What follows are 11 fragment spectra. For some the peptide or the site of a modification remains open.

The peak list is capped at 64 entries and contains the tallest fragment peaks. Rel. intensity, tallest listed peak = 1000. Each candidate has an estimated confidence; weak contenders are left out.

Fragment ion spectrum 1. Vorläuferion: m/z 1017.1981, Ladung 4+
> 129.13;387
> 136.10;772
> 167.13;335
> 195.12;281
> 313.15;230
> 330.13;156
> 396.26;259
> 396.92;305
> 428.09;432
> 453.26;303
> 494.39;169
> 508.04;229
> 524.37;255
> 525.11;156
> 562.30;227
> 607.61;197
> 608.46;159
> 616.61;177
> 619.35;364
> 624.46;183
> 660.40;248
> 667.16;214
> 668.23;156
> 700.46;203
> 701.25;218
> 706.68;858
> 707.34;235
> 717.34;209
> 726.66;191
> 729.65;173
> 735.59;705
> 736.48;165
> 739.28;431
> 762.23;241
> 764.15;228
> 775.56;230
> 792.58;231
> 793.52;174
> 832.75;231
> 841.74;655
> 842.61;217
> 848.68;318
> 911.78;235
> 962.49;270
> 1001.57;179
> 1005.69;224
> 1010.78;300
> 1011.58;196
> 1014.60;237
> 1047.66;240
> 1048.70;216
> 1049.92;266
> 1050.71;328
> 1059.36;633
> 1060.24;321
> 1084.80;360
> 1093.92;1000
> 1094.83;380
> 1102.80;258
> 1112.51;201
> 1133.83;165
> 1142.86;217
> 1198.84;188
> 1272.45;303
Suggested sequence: no confident match

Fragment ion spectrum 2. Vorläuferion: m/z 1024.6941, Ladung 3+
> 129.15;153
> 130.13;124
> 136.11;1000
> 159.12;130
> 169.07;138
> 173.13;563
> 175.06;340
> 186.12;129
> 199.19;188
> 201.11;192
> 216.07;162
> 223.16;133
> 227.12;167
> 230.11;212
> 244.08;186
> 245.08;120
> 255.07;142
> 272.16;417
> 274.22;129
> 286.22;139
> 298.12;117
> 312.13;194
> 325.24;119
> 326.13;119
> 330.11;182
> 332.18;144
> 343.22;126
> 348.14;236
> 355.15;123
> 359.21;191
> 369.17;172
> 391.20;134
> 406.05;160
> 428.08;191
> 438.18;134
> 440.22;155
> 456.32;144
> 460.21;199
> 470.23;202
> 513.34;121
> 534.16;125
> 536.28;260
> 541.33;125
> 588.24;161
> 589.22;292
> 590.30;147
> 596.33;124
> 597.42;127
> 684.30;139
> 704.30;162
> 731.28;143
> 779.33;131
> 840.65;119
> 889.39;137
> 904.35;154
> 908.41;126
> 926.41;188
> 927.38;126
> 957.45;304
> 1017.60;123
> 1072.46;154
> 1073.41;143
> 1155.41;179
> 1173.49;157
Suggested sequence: no peptide assigned

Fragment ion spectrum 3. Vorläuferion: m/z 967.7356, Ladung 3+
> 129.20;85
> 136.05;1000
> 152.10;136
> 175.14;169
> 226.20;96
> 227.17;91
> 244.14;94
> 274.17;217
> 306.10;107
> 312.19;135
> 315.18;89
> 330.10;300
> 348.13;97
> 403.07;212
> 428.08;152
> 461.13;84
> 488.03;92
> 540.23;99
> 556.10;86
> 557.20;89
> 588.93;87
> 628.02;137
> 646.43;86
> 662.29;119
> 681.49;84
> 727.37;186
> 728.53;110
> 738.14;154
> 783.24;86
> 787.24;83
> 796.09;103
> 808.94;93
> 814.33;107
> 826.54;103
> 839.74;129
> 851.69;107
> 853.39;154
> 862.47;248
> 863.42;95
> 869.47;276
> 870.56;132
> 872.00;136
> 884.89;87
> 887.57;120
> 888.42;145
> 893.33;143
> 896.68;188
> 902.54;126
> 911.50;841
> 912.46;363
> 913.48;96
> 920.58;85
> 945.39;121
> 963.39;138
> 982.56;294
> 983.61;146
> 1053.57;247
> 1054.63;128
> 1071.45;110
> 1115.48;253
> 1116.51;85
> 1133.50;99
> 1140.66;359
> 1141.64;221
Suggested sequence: SRDESASETST[Phospho]PS[Phospho]EHSAAPSPQVEVR
Posterior probability: 35%
Other contenders: SRDESASETS[Phospho]TPS[Phospho]EHSAAPSPQVEVR (35%); SRDESASETS[Phospho]T[Phospho]PSEHSAAPSPQVEVR (15%); other (15%)
The peaks do not settle the modification site.
Species: Mus musculus
Annotated peaks (top candidate): 175.14 y1, 274.17 y2, 727.37 y6, 814.33 y7, 911.50 y8, 982.56 y9, 1053.57 y10, 1140.66 y11, 244.14 b2, 646.43 b6, 862.47 b8, 963.39 b9, 557.20 b5-H2O, 945.39 b9-H2O, 1133.50 b11-H3PO4, 728.53 y6 iso1, 863.42 b8 iso1, 912.46 y8 iso1, 983.61 y9 iso1, 1054.63 y10 iso1, 1141.64 y11 iso1

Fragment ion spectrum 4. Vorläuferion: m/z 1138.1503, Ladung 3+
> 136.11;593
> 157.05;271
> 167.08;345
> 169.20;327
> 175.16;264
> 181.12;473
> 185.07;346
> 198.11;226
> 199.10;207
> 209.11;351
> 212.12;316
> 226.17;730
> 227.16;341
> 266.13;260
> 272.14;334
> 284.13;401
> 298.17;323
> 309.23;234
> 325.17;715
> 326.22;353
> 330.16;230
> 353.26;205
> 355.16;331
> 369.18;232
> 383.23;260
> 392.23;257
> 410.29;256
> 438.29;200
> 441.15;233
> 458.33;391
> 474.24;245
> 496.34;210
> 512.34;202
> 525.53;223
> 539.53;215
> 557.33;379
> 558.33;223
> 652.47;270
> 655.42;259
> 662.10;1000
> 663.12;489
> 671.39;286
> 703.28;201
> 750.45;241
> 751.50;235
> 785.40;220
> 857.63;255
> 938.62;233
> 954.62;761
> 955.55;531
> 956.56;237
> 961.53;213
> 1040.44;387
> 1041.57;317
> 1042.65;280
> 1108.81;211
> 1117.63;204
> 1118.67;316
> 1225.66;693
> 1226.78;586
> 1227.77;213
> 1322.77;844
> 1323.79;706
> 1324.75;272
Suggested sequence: not identified

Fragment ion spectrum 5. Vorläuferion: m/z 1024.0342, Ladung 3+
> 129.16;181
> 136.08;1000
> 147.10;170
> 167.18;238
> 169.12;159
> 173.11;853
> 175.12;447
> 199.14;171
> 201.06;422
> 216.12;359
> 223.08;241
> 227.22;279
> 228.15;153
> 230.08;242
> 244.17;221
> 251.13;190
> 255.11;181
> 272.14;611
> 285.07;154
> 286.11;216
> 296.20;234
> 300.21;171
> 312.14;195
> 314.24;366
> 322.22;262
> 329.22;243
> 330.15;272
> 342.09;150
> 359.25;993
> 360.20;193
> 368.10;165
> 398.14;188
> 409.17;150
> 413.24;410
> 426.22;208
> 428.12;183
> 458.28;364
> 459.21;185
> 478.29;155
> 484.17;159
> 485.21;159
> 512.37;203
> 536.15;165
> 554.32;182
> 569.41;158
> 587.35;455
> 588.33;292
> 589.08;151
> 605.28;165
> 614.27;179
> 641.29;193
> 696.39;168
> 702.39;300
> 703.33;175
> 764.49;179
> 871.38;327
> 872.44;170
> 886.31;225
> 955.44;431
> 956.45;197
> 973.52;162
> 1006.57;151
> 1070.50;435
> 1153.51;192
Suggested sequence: no peptide assigned

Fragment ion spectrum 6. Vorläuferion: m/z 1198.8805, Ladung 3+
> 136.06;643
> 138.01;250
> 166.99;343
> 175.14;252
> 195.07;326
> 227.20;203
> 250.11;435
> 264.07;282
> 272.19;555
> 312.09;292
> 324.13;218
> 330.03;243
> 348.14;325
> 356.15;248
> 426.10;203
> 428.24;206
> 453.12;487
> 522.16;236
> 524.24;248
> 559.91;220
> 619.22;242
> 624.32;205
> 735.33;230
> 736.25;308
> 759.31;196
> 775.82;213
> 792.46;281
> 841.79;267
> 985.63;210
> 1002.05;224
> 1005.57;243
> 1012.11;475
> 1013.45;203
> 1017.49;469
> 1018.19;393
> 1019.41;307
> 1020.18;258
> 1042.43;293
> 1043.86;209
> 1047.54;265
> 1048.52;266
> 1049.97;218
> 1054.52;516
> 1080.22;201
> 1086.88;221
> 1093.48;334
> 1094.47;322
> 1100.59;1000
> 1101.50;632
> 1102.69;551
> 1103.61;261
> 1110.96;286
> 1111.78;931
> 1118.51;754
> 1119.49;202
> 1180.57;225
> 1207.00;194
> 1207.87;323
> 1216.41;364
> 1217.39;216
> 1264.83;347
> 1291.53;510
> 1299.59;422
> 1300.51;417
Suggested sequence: no reliable match

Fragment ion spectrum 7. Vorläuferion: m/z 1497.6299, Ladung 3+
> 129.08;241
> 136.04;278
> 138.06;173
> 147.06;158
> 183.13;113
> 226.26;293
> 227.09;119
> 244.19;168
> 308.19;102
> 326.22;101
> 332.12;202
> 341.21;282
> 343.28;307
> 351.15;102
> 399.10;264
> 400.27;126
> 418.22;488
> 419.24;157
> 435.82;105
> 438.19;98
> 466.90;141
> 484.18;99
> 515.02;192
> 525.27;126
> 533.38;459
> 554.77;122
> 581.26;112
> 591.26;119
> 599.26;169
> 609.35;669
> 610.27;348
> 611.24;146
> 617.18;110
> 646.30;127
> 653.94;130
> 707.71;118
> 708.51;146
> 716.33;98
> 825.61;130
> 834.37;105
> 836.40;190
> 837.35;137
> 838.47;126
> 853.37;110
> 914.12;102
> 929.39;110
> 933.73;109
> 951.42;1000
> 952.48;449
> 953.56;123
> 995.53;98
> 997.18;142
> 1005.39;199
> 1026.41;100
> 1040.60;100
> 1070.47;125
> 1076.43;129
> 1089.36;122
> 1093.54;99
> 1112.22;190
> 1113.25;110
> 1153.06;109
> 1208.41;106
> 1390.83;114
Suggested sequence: not identified

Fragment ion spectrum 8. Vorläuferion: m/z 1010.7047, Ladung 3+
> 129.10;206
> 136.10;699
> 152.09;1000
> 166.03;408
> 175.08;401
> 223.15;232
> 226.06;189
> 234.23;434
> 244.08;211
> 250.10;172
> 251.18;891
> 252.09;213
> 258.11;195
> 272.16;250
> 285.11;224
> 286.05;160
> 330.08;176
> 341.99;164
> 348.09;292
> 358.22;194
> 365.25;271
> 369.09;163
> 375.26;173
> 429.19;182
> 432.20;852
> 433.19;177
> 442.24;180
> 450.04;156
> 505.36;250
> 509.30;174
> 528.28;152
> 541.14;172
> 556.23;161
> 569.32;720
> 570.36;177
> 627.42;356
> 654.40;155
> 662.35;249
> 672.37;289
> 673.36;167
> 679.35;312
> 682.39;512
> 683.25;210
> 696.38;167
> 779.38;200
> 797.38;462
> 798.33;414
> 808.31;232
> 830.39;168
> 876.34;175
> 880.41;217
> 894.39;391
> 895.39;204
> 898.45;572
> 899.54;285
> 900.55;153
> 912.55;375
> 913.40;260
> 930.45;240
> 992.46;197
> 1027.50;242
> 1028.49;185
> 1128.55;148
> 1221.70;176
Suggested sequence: unidentified

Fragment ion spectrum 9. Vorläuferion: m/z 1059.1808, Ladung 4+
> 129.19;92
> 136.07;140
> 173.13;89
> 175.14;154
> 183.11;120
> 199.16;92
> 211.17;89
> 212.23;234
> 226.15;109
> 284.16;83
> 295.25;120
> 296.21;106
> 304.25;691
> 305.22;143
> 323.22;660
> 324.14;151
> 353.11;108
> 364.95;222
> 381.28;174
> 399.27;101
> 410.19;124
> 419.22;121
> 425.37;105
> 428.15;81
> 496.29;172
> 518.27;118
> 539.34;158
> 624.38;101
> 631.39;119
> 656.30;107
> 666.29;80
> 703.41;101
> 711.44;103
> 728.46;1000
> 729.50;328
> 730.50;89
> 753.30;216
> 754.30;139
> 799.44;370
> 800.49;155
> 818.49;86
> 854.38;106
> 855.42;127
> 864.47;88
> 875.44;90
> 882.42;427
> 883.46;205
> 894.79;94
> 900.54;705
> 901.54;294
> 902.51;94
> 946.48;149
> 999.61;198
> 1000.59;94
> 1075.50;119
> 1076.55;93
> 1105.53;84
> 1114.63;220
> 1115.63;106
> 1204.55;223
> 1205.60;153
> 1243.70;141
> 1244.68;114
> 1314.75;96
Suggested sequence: unknown

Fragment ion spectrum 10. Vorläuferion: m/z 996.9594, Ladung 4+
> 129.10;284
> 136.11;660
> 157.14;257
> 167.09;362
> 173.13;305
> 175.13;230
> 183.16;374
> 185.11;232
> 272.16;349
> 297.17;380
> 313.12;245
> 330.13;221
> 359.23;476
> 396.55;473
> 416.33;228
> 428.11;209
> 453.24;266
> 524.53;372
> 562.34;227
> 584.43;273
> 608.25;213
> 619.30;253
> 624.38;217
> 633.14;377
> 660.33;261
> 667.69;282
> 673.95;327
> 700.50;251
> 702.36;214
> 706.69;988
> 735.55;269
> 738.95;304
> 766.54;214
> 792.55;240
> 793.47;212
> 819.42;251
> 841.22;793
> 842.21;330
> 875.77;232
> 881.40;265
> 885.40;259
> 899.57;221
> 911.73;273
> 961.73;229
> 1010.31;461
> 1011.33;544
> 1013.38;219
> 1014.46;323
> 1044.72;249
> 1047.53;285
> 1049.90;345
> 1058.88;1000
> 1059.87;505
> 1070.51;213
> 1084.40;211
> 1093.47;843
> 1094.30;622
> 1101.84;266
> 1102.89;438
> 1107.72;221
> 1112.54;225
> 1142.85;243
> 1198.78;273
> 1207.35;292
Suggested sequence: IAKT[Phospho]PS[Phospho]PPEEPSPLPS[Phospho]PTAS[Phospho]PNHTLAPASPAPVRPR
Posterior probability: 50%
Other contenders: IAKT[Phospho]PS[Phospho]PPEEPS[Phospho]PLPSPTAS[Phospho]PNHTLAPASPAPVRPR (20%); IAKTPS[Phospho]PPEEPS[Phospho]PLPS[Phospho]PTAS[Phospho]PNHTLAPASPAPVRPR (10%); IAKT[Phospho]PSPPEEPS[Phospho]PLPS[Phospho]PTAS[Phospho]PNHTLAPASPAPVRPR (5%)
The peaks do not settle the modification site.
Species: Mus musculus
Annotated peaks (top candidate): 175.13 y1, 272.16 y2, 624.38 y5, 792.55 y7, 1047.53 y10, 524.53 y10++, 735.55 y14++, 841.22 y16++, 1058.88 y20++, 706.69 y20+++, 1142.85 y21++, 185.11 b2, 313.12 b3, 875.77 y17-H3PO4++, 961.73 y19-H3PO4++, 1198.78 y23-H3PO4++, 167.09 b2-H2O, 660.33 b6-H3PO4, 1112.54 b10-H3PO4, 1010.31 y19++ or y20-H3PO4++

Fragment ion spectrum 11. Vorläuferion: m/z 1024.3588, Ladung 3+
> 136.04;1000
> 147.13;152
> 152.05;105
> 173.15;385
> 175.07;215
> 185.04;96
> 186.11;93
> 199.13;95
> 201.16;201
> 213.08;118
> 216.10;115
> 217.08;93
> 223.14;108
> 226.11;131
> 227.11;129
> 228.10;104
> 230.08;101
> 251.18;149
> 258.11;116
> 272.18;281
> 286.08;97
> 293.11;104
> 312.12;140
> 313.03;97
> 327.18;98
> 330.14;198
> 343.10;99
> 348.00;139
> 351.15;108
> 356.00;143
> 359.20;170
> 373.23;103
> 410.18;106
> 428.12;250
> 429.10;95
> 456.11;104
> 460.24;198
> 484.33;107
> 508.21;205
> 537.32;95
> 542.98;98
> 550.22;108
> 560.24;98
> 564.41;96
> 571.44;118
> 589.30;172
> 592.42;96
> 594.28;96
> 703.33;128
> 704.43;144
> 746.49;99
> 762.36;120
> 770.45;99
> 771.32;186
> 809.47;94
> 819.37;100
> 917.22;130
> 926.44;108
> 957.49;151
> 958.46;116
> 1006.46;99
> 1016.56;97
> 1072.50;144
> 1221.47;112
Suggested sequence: not identified

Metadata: In terms of species, the sample is from Mus musculus. Data acquired on Orbitrap Fusion Lumos. The fragment scans are low resolution (about ±0.5 m/z).